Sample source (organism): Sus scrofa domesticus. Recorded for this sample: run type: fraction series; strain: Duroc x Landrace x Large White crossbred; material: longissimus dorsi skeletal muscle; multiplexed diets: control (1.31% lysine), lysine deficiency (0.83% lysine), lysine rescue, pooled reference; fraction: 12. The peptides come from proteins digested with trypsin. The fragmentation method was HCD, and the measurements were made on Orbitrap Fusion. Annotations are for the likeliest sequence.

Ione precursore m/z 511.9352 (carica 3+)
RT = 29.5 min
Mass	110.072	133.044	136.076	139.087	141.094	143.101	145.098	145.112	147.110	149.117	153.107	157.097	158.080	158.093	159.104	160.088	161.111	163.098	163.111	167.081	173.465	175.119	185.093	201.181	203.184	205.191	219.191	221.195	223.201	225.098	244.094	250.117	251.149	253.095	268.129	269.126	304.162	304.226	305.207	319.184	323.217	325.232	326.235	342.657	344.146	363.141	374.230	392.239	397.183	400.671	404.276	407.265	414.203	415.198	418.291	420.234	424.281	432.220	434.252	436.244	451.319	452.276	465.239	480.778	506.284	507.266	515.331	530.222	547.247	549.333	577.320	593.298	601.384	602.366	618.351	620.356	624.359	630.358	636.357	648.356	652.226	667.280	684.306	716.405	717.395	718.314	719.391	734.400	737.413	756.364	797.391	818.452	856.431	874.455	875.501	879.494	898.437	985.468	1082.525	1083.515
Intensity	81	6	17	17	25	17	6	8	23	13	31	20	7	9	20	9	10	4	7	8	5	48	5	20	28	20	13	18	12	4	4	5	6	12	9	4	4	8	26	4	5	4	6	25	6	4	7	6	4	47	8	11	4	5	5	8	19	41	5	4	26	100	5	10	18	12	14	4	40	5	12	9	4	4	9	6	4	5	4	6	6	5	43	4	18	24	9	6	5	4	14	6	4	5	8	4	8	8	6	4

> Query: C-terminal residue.
R (arginine).

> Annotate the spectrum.
y1 (175.119) | y2 (304.162) | y3 (432.220) | y4 (547.247) | y5 (684.306) | y5^2 (342.657) | y6 (797.391) | y7 (898.437) | y8 (985.468) | y9 (1082.525) | b1 (452.276) | b2 (549.333) | b4 (737.413) | y1-17 (158.093) | y3-17 (415.198) | y4-17 (530.222) | y5-17 (667.280) | b3-18 (618.351) | a1 (424.281) | imm(H) (110.072)

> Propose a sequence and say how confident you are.
[+304.2054]-FPSTLHDQER (confidence 99%)

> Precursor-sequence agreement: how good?
Calculated m/z: 511.9369; error: -3.4 ppm.

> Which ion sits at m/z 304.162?
The ion observed at m/z 304.162 is y2. It represents the last 2 residues (ER), charge 1+.